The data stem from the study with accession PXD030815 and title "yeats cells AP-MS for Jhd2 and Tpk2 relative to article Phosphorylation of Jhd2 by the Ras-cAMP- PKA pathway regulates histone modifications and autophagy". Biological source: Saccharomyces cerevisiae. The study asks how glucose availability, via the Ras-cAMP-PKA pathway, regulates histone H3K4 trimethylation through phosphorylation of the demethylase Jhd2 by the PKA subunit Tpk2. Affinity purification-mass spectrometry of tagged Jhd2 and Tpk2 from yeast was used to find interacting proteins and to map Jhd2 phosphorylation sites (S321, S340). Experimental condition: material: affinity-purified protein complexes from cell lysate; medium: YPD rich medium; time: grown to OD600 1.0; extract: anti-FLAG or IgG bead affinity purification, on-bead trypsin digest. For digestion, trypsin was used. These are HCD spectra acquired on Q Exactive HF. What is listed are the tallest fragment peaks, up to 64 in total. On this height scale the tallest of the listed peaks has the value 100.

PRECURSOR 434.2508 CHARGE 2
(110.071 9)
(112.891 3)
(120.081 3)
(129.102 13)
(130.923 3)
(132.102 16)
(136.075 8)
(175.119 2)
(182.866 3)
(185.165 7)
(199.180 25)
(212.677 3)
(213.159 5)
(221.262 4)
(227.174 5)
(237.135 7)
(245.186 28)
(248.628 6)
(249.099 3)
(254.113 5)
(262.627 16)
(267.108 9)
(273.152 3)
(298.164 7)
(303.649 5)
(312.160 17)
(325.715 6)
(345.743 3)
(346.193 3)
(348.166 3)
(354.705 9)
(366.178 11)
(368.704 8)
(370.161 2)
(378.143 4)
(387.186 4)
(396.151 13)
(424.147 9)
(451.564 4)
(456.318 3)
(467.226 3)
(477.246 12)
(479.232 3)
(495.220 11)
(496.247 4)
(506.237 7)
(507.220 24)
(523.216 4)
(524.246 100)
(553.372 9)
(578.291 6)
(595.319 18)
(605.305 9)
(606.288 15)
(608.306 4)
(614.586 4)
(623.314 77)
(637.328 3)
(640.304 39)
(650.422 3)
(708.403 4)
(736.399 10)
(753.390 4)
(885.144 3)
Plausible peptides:
* EHVKELL 80%
* none of these 20%
Ions assigned:
(110.071 9) <Imm-H>
(112.891 3) <unknown>
(120.081 3) <unknown>
(129.102 13) <unknown>
(130.923 3) <unknown>
(132.102 16) <y1>
(136.075 8) <unknown>
(175.119 2) <unknown>
(182.866 3) <unknown>
(185.165 7) <unknown>
(199.180 25) <unknown>
(212.677 3) <unknown>
(213.159 5) <unknown>
(221.262 4) <unknown>
(227.174 5) <y2-H2O>
(237.135 7) <unknown>
(245.186 28) <y2>
(248.628 6) <unknown>
(249.099 3) <b2-H2O>
(254.113 5) <unknown>
(262.627 16) <unknown>
(267.108 9) <b2>
(273.152 3) <unknown>
(298.164 7) <unknown>
(303.649 5) <b5-NH3++>
(312.160 17) <b5++>
(325.715 6) <unknown>
(345.743 3) <unknown>
(346.193 3) <unknown>
(348.166 3) <b3-H2O>
(354.705 9) <unknown>
(366.178 11) <b3>
(368.704 8) <b6++>
(370.161 2) <unknown>
(378.143 4) <unknown>
(387.186 4) <unknown>
(396.151 13) <unknown>
(424.147 9) <unknown>
(451.564 4) <unknown>
(456.318 3) <unknown>
(467.226 3) <unknown>
(477.246 12) <b4-NH3>
(479.232 3) <unknown>
(495.220 11) <unknown>
(496.247 4) <unknown>
(506.237 7) <unknown>
(507.220 24) <unknown>
(523.216 4) <unknown>
(524.246 100) <unknown>
(553.372 9) <unknown>
(578.291 6) <unknown>
(595.319 18) <a5>
(605.305 9) <b5-H2O>
(606.288 15) <b5-NH3>
(608.306 4) <unknown>
(614.586 4) <unknown>
(623.314 77) <b5>
(637.328 3) <unknown>
(640.304 39) <unknown>
(650.422 3) <unknown>
(708.403 4) <a6>
(736.399 10) <b6>
(753.390 4) <unknown>
(885.144 3) <unknown>